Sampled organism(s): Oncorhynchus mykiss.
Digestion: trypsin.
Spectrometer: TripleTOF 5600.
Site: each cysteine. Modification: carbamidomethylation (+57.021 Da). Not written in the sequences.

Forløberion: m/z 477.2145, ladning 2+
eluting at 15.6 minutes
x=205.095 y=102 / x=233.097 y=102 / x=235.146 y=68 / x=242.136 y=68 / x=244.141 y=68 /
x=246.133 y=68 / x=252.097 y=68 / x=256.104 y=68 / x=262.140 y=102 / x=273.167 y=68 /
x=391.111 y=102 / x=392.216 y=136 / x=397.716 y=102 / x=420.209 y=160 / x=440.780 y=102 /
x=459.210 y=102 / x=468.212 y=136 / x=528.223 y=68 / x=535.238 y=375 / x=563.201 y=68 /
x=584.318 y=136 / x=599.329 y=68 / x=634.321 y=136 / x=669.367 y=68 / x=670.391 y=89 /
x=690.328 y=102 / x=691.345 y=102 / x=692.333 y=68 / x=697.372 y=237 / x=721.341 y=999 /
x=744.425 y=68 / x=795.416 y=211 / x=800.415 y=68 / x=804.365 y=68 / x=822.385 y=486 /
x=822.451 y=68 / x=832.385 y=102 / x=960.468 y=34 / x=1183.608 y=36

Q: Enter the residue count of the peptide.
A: Length: 9 residues.

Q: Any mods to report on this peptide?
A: No modifications to list.

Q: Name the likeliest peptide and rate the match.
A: MTSVDASDK - 0.99

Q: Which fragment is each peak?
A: {"y2": 262.140, "y4": 420.209, "y5": 535.238, "y7": 721.341, "y8": 822.385, "b2": 233.097, "y8-H2O": 804.365, "precursor-H2O^2+": 468.212}

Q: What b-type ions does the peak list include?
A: b2.

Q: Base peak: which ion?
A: The ion y7 gives the peak at m/z 721.341; it corresponds to the last 7 residues (SVDASDK), charge 1+.

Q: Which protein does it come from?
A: Glycine N-methyltransferase (gnmt, A0A8C7TSI3), residues 83 to 91.